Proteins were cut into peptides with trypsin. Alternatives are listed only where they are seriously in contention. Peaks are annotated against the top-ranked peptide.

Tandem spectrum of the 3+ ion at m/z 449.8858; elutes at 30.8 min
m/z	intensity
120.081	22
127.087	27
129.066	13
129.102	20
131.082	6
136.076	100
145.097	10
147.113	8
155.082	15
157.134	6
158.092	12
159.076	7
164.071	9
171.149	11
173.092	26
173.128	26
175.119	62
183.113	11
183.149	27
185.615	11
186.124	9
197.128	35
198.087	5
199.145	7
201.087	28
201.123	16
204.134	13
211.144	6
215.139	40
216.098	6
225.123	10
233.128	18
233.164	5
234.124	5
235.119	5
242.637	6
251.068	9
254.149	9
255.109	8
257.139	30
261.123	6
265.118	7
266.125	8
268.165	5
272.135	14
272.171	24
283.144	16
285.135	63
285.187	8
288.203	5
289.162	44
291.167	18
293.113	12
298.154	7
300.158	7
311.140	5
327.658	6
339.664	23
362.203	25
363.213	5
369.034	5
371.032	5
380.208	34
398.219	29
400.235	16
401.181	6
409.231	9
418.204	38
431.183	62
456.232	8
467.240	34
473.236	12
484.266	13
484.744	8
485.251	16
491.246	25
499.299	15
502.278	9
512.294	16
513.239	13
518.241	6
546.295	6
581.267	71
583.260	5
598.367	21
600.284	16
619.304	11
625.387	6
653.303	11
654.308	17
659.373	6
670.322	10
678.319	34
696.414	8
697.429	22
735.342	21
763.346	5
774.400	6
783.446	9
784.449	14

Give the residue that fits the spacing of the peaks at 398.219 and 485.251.
Between the peaks lies a gap of 87.032, matching serine (S), for which the residue mass is 87.032.

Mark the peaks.
| m/z | ion |
|---|---|
| 120.081 | Imm-F |
| 127.087 | GP-CO internal |
| 136.076 | Imm-Y |
| 155.082 | GP internal |
| 158.092 | y_1-NH3 |
| 173.128 | IS-CO internal |
| 175.119 | y_1 |
| 183.113 | IS-H2O internal |
| 198.087 | SQ-H2O internal |
| 201.123 | IS internal |
| 216.098 | SQ internal |
| 233.128 | PY-CO internal |
| 234.124 | b_4-H2O^2+ |
| 257.139 | a_2 |
| 261.123 | PY internal |
| 265.118 | YE-CO internal |
| 272.135 | y_2-NH3 |
| 285.135 | b_2 |
| 289.162 | y_2 |
| 293.113 | YE internal |
| 298.154 | b_5-H2O^2+ |
| 339.664 | y_5^2+ |
| 380.208 | b_3-H2O |
| 398.219 | b_3 |
| 401.181 | y_3-NH3 |
| 418.204 | y_3 |
| 467.240 | b_4-H2O |
| 485.251 | b_4 |
| 581.267 | y_4 |
| 653.303 | b_6-NH3 |
| 678.319 | y_5 |
| 735.342 | y_6 |

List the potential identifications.
HFISQGPYENR
How sure: very high, 99%

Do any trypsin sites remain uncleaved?
Zero.

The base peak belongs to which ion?
m/z 136.076 is due to Imm-Y, that is, the immonium ion of tyrosine.

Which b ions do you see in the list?
b2, b3 and b4.